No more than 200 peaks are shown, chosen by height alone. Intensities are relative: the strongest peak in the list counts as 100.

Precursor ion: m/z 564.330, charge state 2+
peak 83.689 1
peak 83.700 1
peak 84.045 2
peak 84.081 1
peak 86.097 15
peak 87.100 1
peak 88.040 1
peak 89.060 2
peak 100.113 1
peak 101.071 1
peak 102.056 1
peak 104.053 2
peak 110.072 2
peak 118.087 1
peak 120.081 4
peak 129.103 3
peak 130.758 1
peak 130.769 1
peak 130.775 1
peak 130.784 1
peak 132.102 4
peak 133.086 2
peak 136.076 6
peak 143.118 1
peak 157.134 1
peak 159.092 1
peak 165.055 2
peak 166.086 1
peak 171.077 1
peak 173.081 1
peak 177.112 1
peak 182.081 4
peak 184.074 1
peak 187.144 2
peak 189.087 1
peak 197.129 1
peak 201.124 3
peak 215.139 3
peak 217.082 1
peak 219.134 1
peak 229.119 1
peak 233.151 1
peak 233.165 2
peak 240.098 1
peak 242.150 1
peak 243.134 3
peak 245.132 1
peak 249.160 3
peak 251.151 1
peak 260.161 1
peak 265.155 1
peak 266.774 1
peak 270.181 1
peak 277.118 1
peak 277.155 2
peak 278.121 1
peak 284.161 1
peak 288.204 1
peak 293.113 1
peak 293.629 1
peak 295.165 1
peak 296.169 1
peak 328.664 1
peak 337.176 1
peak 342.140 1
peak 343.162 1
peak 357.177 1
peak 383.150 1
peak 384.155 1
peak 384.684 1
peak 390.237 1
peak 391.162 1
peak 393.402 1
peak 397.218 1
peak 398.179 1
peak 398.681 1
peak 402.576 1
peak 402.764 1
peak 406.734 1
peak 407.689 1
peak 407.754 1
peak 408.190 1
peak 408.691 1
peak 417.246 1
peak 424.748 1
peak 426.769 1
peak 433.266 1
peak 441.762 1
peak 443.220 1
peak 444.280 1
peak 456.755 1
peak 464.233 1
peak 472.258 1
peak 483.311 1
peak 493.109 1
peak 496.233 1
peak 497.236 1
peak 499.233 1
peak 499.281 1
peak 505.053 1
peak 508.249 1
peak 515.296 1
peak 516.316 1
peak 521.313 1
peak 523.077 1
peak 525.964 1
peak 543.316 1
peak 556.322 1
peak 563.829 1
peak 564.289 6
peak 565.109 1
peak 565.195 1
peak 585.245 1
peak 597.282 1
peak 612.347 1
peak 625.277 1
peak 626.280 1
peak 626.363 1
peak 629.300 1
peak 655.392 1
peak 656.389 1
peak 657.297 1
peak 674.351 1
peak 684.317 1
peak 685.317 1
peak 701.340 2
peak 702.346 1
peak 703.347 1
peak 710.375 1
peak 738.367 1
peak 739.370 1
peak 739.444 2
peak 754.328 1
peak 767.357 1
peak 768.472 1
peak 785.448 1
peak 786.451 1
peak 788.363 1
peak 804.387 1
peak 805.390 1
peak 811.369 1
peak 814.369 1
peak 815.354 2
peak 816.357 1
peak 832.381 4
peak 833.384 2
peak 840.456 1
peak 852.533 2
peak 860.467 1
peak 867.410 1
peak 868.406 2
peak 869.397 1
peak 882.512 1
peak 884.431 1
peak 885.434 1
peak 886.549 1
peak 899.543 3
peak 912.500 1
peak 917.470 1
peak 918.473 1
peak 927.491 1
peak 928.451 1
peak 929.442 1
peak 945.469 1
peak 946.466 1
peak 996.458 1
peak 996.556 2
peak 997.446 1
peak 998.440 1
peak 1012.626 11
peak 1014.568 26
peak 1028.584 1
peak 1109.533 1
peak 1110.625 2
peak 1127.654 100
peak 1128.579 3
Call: DLNIRVERL [90%]
Modifications: none
Chemical formula: C48H86N16O15
Share of listed intensity explained: 49%
Bonds covered: 7 of 8
Source protein: UBX domain-containing protein 4 (UBXN4, Q92575)
Residues the ladder does not order: I4-R5
Annotation:
84.045  imm E-18
86.097  imm L/I
87.100  imm L/I 13C
88.040  a1
102.056  imm E
132.102  y1
201.124  a2
229.119  b2
288.204  y2
343.162  b3
417.246  y3
441.762  y7-17^2+
516.316  y4
612.347  b5
655.392  y5-17
768.472  y6-17
840.456  b7
882.512  y7-17
899.543  y7
996.556  b8
1012.626  y8
1127.654  prec
Likely co-fragmented peptide: YLLLKTHQL (2+, m/z 564.84): y2 260.161, b2 277.155, b3 390.237, y3 397.218, y5 626.363, y6 739.444, y7 852.533

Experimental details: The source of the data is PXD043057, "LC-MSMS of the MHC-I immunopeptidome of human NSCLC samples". The sample was taken from Homo sapiens. Recorded for this sample: material: lung tumor tissue; clinical group: non-small cell lung carcinoma; extract: MHC class I immunoprecipitation (W6/32), eluted peptides. Protease treatment was omitted before the peptides were measured. Spectra were acquired on orbitrap.